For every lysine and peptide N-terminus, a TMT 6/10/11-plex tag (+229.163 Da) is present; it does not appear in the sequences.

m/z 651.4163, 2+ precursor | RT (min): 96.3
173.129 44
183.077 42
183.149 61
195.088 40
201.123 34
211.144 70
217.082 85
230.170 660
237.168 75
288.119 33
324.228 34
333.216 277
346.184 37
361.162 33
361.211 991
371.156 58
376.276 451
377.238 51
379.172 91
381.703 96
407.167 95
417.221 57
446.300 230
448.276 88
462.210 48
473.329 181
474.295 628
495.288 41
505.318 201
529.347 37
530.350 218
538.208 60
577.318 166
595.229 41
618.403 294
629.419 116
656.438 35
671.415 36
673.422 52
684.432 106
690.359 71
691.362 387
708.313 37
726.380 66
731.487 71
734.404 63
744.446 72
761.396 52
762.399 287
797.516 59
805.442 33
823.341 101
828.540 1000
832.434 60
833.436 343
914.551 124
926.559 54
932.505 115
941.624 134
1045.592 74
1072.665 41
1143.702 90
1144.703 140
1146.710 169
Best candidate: MIPILEK
Confidence: possible
Runners-up: MLPILEK, possible
Measured neutral mass: 1300.818 Da
Peak assignments (top candidate):
828.54  y5
361.21  b1
230.17  intact tag
474.30  b2
376.28  y1
618.40  y3
333.22  a1
446.30  a2
505.32  y2
941.62  y6
684.43  b4
731.49  y4
211.14  internal IP
183.15  internal IP-CO
797.52  b5
926.56  b6
656.44  a4
324.23  internal IPI

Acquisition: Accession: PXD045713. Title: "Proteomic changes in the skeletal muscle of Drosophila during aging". Source organism: Drosophila melanogaster. Conditions of this sample: run type: fraction series; strain: w1118; material: thorax (skeletal muscle), male; mixed conditions: age 1 week and 8 weeks; fraction: 11. Protein digestion was performed with trypsin. Instrument: Orbitrap Fusion (fragmentation by HCD).